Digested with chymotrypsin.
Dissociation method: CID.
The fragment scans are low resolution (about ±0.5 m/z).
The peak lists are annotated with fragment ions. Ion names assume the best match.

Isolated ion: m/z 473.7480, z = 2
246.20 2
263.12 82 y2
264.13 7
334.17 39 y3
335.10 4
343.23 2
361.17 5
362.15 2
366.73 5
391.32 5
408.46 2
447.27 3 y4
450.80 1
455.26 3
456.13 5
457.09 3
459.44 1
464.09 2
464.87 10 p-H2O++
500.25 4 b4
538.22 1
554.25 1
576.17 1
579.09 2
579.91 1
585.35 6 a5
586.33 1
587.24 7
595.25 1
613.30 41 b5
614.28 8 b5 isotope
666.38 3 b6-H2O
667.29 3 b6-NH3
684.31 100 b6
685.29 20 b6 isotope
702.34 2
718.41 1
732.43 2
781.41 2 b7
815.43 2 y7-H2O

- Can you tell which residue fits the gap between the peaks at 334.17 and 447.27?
  A residue mass of 113.08, that of leucine or isoleucine (L/I), matches the observed gap of 113.10.

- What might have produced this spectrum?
  LQEELAPF (confidence 99%)

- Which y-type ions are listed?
  y2, y3 and y4.